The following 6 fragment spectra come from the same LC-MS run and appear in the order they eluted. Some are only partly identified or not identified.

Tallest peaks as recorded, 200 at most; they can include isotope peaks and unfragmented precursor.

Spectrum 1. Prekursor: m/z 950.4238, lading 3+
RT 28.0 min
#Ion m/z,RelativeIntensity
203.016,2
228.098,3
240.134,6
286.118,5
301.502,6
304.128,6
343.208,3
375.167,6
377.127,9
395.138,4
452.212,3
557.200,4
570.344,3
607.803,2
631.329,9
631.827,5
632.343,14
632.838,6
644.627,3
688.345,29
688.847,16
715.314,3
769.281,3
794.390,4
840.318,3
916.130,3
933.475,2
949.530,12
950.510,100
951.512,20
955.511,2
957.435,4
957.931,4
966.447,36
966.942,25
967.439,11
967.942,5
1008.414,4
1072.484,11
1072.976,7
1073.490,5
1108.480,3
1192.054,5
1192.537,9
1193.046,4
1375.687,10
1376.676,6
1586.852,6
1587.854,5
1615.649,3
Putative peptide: FSC(cam)APAAPDPSC(cam)PDGPHEAGAGEARPAR with an M+1 precursor - 0.90
Modified residues: carbamidomethylation on C3 and carbamidomethylation on C12
Molecular formula: C118H178N38O41S2
Measured neutral mass: 2848.250 Da (M+1 peak)
Ion assignments:
  240.134 internal APA
  343.208 y3
  377.127 b3-H2O
  395.138 b3
  452.212 internal PAAPD
  557.200 internal PDPSC(cam)
  570.344 y5
  688.345 y14++
  688.847 y14++ M+1
  794.390 y16++
  955.511 y10
  957.435 y19-H2O++
  957.931 y19-H2O++ M+1
  966.447 y19++
  966.942 y19++ M+1
  967.439 y19++ M+2
  967.942 y19++ M+3
  1072.484 y21++
  1192.054 y24++
  1375.687 y14

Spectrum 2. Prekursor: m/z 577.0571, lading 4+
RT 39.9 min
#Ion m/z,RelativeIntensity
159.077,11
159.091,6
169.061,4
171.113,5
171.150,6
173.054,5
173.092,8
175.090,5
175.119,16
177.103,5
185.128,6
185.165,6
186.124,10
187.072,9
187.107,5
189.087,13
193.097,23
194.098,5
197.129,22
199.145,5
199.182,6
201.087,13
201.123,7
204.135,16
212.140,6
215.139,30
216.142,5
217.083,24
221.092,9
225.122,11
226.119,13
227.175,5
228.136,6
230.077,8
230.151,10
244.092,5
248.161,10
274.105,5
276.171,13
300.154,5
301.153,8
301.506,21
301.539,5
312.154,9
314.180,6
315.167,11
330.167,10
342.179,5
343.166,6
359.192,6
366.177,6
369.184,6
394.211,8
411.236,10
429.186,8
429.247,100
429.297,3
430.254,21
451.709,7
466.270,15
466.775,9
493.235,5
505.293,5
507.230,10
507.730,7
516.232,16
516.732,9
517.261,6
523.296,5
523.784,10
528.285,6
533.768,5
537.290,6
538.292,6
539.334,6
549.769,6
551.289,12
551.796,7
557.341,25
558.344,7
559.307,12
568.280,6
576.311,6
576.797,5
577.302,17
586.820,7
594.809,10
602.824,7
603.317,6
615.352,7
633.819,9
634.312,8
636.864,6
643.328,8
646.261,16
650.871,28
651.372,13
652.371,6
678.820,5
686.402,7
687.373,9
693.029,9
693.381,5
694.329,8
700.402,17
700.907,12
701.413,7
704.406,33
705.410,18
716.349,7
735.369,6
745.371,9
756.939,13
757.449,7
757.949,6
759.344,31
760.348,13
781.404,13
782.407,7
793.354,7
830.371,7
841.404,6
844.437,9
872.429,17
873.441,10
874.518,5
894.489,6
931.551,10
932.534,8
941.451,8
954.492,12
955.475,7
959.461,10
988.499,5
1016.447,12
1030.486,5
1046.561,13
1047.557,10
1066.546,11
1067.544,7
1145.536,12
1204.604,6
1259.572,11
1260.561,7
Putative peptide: TKGMERGDLLSAN(deam)GGIFKPQGK - 0.98
Modified residues: deamidation on N13
Molecular formula: C99H165N29O32S
Measured neutral mass: 2304.199 Da
Ion assignments:
  186.124 y2-H2O
  187.107 y2-NH3
  204.135 y2
  212.140 b2-H2O
  228.136 internal GGI
  230.077 internal N(deam)GG
  230.151 b2
  244.092 internal AN(deam)G
  274.105 internal SAN(deam)
  315.167 y3-NH3
  330.167 b9+++
  411.236 y4-H2O
  429.247 y4
  430.254 y4 M+1
  466.270 y9++
  466.775 y9++ M+1
  523.784 y10++
  551.289 b10++
  551.796 y21++++
  557.341 y5
  558.344 y5 M+1
  559.307 y11++
  594.809 b11++
  602.824 y12++
  687.373 y6-NH3
  704.406 y6
  705.410 y6 M+1
  716.349 b14++
  874.518 y8
  931.551 y9
  988.499 b9
  1046.561 y10
  1047.557 y10 M+1

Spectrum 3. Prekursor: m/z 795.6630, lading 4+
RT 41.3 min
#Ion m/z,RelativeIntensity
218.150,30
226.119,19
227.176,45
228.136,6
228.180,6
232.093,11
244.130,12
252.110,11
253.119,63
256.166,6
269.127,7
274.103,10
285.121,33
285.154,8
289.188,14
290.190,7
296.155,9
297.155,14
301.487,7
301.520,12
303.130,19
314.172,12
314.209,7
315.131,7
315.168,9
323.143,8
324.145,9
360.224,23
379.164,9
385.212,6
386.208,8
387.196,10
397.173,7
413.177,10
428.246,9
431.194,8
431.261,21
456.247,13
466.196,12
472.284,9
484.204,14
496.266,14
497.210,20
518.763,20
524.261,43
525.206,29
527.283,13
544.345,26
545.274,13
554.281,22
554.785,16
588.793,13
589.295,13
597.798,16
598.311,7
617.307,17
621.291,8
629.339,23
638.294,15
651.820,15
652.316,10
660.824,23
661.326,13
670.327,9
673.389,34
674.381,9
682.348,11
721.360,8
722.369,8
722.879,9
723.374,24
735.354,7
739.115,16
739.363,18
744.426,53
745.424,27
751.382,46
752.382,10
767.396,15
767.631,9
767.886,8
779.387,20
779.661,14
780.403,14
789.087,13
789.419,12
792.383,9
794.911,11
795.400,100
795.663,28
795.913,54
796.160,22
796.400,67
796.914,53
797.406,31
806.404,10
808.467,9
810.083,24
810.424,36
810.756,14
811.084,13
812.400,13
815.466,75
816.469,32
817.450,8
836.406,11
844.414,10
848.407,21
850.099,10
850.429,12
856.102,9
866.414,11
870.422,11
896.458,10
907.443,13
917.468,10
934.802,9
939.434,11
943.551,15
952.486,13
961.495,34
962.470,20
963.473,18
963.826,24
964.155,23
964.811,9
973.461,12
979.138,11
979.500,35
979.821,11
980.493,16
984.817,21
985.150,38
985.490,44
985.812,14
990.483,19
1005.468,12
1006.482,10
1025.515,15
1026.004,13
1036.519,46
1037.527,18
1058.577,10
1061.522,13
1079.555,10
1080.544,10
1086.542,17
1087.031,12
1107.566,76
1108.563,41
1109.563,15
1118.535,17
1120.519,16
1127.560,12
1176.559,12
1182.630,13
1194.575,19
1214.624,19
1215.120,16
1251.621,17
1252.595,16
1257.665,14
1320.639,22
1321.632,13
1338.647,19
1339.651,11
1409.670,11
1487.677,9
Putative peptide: ILSDANHPLVQRVDTM(ox)DGAADKAAELAAAAK with an M+1 precursor - 0.98
Modified residues: oxidation on M16
Molecular formula: C134H224N40O47S
Measured neutral mass: 3178.623 Da (M+1 peak)
Ion assignments:
  218.150 y2
  227.176 b2
  228.180 b2 M+1
  256.166 internal LAA
  274.103 internal SDA
  285.154 internal AAAA
  289.188 y3
  314.172 internal AEL
  314.209 b3
  315.131 internal DGAA
  315.168 internal ADK
  360.224 y4
  431.261 y5
  472.284 y10++
  544.345 y6
  629.339 y14++
  673.389 y7
  723.374 a7
  744.426 y8
  745.424 y8 M+1
  751.382 b7
  752.382 b7 M+1
  810.083 y24+++
  810.424 y24+++ M+1
  810.756 y24+++ M+2
  811.084 y24+++ M+3
  812.400 b23+++
  815.466 y9
  816.469 y9 M+1
  917.468 y27+++
  943.551 y10
  952.486 b17-H2O++
  961.495 b9
  984.817 y29+++
  985.150 y29+++ M+1
  985.490 y29+++ M+2
  1025.515 b19++
  1058.577 y11
  1118.535 b21++
  1182.630 y13-H2O
  1214.624 y24++
  1215.120 y24++ M+1
  1257.665 y14

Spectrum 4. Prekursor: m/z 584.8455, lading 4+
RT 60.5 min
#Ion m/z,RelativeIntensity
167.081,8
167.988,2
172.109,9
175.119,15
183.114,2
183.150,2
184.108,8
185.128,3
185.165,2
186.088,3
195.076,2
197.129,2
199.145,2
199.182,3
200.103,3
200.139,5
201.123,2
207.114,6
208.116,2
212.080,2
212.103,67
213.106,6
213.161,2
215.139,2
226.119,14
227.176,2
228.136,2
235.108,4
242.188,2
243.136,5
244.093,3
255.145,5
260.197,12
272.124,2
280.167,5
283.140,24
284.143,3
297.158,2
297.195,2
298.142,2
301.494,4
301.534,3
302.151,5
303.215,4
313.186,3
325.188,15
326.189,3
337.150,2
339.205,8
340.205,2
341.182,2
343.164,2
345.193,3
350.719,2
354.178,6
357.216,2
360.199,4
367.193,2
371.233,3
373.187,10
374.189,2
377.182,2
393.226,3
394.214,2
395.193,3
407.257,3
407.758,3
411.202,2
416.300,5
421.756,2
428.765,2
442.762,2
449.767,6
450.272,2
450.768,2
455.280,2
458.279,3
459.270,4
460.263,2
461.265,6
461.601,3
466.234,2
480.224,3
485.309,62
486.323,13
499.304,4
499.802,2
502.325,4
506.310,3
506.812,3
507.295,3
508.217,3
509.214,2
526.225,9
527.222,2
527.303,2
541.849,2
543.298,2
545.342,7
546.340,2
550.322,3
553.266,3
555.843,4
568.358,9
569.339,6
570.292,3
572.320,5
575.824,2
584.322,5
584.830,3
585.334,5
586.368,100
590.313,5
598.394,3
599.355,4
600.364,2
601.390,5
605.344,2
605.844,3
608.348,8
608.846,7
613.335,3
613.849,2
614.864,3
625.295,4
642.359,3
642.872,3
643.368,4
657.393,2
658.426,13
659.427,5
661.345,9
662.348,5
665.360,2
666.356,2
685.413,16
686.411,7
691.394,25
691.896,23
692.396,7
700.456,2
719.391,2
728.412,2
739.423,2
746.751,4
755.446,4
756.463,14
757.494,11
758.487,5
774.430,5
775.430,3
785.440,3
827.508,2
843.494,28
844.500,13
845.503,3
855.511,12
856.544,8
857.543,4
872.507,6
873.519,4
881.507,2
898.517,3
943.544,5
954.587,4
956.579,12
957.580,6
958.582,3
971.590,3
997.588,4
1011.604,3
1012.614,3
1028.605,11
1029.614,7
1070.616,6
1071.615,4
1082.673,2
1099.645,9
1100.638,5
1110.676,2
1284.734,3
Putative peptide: unidentified
Measured neutral mass: 2335.353 Da

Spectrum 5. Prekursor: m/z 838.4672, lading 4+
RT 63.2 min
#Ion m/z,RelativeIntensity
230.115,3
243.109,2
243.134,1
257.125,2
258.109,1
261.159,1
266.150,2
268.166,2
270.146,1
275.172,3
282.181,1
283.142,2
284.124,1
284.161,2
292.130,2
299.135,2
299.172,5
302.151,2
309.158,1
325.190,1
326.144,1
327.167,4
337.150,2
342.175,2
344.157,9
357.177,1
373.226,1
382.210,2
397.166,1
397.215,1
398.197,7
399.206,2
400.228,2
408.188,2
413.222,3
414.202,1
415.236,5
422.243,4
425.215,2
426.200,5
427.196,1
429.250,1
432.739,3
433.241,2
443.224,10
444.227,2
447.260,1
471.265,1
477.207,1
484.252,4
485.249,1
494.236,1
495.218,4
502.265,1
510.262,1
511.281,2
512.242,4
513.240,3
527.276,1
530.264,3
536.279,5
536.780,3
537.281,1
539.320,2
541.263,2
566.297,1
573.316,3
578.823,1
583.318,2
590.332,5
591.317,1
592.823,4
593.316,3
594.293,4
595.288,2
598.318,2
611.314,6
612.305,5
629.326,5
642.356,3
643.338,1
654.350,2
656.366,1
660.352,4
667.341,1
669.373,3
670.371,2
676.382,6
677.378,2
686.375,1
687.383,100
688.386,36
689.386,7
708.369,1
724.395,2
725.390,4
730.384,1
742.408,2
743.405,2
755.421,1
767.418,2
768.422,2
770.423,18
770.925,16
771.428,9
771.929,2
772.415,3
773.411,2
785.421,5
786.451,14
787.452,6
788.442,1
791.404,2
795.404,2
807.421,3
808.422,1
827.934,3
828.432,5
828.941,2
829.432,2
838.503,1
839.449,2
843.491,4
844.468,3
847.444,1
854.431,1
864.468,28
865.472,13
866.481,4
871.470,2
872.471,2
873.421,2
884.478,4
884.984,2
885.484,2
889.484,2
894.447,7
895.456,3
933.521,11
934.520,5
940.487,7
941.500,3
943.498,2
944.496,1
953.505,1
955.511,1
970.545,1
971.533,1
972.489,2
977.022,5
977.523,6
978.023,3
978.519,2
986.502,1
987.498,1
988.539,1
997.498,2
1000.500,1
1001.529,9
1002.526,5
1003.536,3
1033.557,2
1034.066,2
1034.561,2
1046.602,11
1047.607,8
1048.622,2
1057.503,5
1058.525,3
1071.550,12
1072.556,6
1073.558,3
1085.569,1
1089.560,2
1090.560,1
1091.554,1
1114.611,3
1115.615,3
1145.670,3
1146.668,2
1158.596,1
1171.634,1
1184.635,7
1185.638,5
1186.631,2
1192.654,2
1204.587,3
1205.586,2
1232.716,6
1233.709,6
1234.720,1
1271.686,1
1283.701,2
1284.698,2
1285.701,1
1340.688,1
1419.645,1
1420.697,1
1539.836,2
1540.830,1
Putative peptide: VVAQMKDLDAIVIGQLDPATGVIHPPAQAPAGR with an M+2 precursor - 0.90
Modified residues: none
Molecular formula: C148H246N42O44S
Measured neutral mass: 3349.840 Da (M+2 peak)
Ion assignments:
  230.115 internal ATG
  266.150 internal PPA
  270.146 internal PAT
  284.124 internal DPA
  299.172 internal VAQ
  327.167 internal PATG
  357.177 internal QLD
  400.228 y4
  432.739 y9++
  433.241 y9++ M+1
  471.265 y5
  527.276 b10-H2O++
  536.279 b10++
  536.780 b10++ M+1
  537.281 b10++ M+2
  539.320 internal PATGVI
  592.823 b11++
  642.356 b12++
  686.375 y14++
  767.418 y8
  768.422 y8 M+1
  770.423 y16++
  770.925 y16++ M+1
  771.428 y16++ M+2
  771.929 y16++ M+3
  827.934 y17++
  828.432 y17++ M+1
  828.941 y17++ M+2
  847.444 y9-NH3
  864.468 y9
  865.472 y9 M+1
  866.481 y9 M+2
  884.478 y18++
  884.984 y18++ M+1
  885.484 y18++ M+2
  977.022 y20++
  977.523 y20++ M+1
  978.023 y20++ M+2
  978.519 y20++ M+3
  1001.529 y10
  1002.526 y10 M+1
  1003.536 y10 M+2
  1033.557 y21++
  1034.066 y21++ M+1
  1034.561 y21++ M+2
  1071.550 b10
  1072.556 b10 M+1
  1073.558 b10 M+2
  1114.611 y11
  1115.615 y11 M+1
  1184.635 b11
  1185.638 b11 M+1
  1186.631 b11 M+2
  1283.701 b12
  1284.698 b12 M+1
  1285.701 b12 M+2
  1539.836 y16
  1540.830 y16 M+1

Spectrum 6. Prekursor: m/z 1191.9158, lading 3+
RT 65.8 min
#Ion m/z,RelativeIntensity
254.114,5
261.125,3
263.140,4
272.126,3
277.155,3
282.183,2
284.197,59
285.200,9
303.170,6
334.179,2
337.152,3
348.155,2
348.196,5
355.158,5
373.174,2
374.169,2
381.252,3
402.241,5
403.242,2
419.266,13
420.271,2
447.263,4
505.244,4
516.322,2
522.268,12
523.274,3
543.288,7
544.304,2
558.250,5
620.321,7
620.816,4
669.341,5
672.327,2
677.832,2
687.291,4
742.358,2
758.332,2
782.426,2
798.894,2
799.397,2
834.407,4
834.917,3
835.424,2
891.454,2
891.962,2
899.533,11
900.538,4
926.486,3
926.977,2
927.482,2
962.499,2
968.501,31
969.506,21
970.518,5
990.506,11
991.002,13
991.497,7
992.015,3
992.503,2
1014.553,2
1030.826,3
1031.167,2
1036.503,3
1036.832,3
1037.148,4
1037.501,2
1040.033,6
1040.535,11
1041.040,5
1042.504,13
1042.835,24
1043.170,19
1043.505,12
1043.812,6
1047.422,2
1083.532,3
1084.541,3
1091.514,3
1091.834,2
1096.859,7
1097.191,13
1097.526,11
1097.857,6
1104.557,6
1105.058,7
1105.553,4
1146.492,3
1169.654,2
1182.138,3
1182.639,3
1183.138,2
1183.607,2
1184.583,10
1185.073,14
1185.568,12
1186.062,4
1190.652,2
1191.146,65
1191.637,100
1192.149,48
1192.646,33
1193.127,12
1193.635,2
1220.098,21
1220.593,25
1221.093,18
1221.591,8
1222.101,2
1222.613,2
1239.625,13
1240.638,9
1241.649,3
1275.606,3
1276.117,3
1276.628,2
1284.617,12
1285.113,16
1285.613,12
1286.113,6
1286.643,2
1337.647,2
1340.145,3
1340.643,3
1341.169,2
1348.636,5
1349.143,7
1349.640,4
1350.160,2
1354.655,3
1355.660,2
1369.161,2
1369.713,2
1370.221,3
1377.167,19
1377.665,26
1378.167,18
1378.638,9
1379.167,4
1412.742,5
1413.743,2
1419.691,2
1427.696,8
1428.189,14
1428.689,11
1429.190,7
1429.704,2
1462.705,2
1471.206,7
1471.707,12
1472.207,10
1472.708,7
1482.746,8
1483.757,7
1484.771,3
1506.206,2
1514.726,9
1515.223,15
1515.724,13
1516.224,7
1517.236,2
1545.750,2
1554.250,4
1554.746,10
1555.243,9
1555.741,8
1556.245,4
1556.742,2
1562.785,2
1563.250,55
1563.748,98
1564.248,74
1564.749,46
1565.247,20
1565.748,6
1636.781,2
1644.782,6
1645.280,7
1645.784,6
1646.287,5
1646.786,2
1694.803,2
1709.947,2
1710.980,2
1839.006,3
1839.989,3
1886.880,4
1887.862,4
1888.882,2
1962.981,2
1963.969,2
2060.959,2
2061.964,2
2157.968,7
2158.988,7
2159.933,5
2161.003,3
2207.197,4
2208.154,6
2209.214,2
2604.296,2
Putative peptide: LAVYPSSTGQEAC(cam)EVGAALALEDRDWLFPSYR with an M+2 precursor - 0.99
Modified residues: carbamidomethylation on C13
Molecular formula: C159H239N41O51S
Measured neutral mass: 3572.726 Da (M+2 peak)
Ion assignments:
  254.114 internal PSS-H2O
  261.125 internal YP
  263.140 internal VY
  272.126 internal PSS
  284.197 b3
  285.200 b3 M+1
  334.179 internal AVY
  348.155 internal YPS
  373.174 internal PSST
  374.169 internal STGQ
  419.266 a4
  420.271 a4 M+1
  447.263 b4
  505.244 y4-NH3
  516.322 a5
  522.268 y4
  523.274 y4 M+1
  544.304 b5
  558.250 internal PSSTGQ
  620.321 y9++
  669.341 y5
  677.832 y10++
  742.358 y11++
  782.426 y6
  798.894 y12++
  799.397 y12++ M+1
  834.407 y13++
  926.486 y15++
  968.501 y7
  969.506 y7 M+1
  970.518 y7 M+2
  990.506 y17++
  991.002 y17++ M+1
  991.497 y17++ M+2
  1040.033 y18++
  1040.535 y18++ M+1
  1041.040 y18++ M+2
  1083.532 y8
  1084.541 y8 M+1
  1096.859 y29+++
  1097.191 y29+++ M+1
  1097.526 y29+++ M+2
  1097.857 y29+++ M+3
  1104.557 y19++
  1105.058 y19++ M+1
  1105.553 y19++ M+2
  1184.583 y20++
  1220.098 y21++
  1220.593 y21++ M+1
  1221.093 y21++ M+2
  1221.591 y21++ M+3
  1239.625 y9
  1240.638 y9 M+1
  1241.649 y9 M+2
  1275.606 y22-H2O++
  1276.117 y22-H2O++ M+1
  1276.628 y22-H2O++ M+2
  1284.617 y22++
  1285.113 y22++ M+1
  1285.613 y22++ M+2
  1286.113 y22++ M+3
  1337.647 y10-NH3
  1340.145 y23-NH3++
  1340.643 y23-NH3++ M+1
  1348.636 y23++
  1349.143 y23++ M+1
  1349.640 y23++ M+2
  1354.655 y10
  1355.660 y10 M+1
  1377.167 y24++
  1377.665 y24++ M+1
  1378.167 y24++ M+2
  1427.696 y25++
  1428.189 y25++ M+1
  1428.689 y25++ M+2
  1429.190 y25++ M+3
  1462.705 y26-NH3++
  1471.206 y26++
  1471.707 y26++ M+1
  1472.207 y26++ M+2
  1472.708 y26++ M+3
  1506.206 y27-NH3++
  1514.726 y27++
  1515.223 y27++ M+1
  1515.724 y27++ M+2
  1516.224 y27++ M+3
  1554.250 y28-H2O++
  1554.746 y28-NH3++
  1555.243 y28-NH3++ M+1
  1555.741 y28-NH3++ M+2
  1556.245 y28-NH3++ M+3
  1563.250 y28++
  1563.748 y28++ M+1
  1564.248 y28++ M+2
  1564.749 y28++ M+3
  1644.782 y29++
  1645.280 y29++ M+1
  1645.784 y29++ M+2
  1646.287 y29++ M+3
  1886.880 b19-H2O
  1962.981 y17-NH3
  1963.969 y17-NH3 M+1
  2208.154 y19

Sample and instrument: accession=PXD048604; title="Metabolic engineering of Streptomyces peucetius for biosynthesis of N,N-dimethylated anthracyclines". The material is from Streptomyces peucetius subsp. caesius. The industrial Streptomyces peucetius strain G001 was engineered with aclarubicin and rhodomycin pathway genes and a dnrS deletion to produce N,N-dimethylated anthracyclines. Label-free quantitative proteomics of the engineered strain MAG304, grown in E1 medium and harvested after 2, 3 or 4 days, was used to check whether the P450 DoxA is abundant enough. Proteins were digested with trypsin. Acquisition details: instrument Q Exactive HF, fragmentation HCD.